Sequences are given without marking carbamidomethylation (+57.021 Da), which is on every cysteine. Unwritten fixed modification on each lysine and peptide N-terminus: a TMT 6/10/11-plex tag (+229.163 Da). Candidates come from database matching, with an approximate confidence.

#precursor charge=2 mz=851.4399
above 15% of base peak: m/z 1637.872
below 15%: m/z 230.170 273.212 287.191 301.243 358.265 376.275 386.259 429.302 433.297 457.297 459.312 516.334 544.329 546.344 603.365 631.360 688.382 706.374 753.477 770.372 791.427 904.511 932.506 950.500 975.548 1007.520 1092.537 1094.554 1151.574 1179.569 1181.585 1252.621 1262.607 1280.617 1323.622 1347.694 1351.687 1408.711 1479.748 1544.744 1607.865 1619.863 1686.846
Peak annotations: intact tag 230.170, b2 386.259, b8 932.506, a2 358.265, y4-CH4SO 706.374, b3 457.297, y1 376.275, b1 287.191, y10-CH4SO 1252.621, y9-CH4SO 1181.585, b4 544.329, b6 688.382, y8-CH4SO 1094.554, y7-CH4SO 1007.520, b9 1092.537, y3-CH4SO 546.344, y2-CH4SO 459.312, b5 631.360, b10 1179.569, a10 1151.574, b11-CH4SO 1262.607, a5 603.365, a4 516.334, y4 770.372, y6-CH4SO 950.500, a8 904.511, y11-CH4SO 1351.687, a3 429.302
Match: GVASSGMICSM[Oxidation]K
Probability: 99%
Modified residues: oxidation on M11
Precursor mass error: -0.8 ppm
Matched intensity: 44%
Bond coverage: 10 of 11
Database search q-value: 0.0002
Observed mass: 1700.865 Da

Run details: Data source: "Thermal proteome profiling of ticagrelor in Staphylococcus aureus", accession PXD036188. Species of origin: Staphylococcus aureus. The protease used was trypsin. Data acquired on Q Exactive.